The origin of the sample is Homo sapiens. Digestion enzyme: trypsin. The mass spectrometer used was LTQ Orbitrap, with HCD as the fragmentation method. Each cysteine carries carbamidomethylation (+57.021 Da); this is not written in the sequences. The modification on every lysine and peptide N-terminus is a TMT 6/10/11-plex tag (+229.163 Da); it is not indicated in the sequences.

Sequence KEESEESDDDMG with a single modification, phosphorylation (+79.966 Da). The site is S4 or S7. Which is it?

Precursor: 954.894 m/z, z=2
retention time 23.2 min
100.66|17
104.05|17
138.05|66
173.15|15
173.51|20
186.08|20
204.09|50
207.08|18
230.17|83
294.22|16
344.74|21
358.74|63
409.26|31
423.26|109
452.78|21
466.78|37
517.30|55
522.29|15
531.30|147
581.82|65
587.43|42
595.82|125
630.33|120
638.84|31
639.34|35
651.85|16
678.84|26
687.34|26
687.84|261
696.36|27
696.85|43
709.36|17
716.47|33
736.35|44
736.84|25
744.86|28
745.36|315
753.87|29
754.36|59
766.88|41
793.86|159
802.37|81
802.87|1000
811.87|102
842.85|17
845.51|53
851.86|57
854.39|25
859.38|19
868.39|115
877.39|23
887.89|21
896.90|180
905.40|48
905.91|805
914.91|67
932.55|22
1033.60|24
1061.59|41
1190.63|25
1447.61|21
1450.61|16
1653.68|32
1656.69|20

Evidence: b6(2+) at 595.82, b5 at 1061.59 and b6 at 1190.63. Fits S7. Does not fit S4. Modification site S7, peptide KEESEES(+79.97)DDDMG.

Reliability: 99%
Ions assigned: 104.05 is imm M; 207.08 is y2; 230.17 is intact tag; 587.43 is b1; 595.82 is b6(2+); 630.33 is b7-H3PO4(2+); 687.84 is b8-H3PO4(2+); 716.47 is b2; 745.36 is b9-H3PO4(2+); 802.87 is b10-H3PO4(2+); 842.85 is b10-H2O(2+); 845.51 is b3; 851.86 is b10(2+); 868.39 is b11-H3PO4(2+); 905.91 is precursor-H3PO4(2+); 932.55 is b4; 1061.59 is b5; 1190.63 is b6